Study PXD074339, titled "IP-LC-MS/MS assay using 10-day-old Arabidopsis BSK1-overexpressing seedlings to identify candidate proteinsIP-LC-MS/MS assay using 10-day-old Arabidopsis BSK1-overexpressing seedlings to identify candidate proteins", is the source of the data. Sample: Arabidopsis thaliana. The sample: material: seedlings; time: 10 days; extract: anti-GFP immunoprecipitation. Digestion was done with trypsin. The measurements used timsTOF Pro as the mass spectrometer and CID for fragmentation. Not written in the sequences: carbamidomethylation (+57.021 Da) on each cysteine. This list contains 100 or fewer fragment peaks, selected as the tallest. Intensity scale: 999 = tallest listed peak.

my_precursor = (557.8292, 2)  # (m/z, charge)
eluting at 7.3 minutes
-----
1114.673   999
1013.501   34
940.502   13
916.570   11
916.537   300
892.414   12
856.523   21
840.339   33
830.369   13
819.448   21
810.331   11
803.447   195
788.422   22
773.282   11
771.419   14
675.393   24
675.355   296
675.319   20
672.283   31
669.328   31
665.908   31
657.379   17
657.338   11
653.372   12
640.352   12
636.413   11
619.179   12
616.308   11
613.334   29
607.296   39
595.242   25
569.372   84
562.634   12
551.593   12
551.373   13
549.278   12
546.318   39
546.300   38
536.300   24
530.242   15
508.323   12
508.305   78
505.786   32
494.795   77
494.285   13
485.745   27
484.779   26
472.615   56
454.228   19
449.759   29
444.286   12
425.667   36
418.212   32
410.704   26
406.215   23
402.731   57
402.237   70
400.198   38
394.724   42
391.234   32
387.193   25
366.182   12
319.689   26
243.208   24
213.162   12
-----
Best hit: VVIKEEGGRK (confident)
PTMs: none
Theoretical neutral mass: 1113.6506 Da
Mass error: -6.1 ppm
Explained intensity: 62%
Measured neutral mass: 1113.644 Da
Stretches of unproven order: E6-R9
Ions assigned:
- 1114.673: prec
- 916.537: y8
- 675.355: y6
- 803.447: y7
- 569.372: b5
- 508.305: y9++
- 546.300: y5
- 400.198: EGGR internal
- 449.759: y8-H2O++
- 484.779: b9++
- 387.193: KEE internal
- 657.338: y6-H2O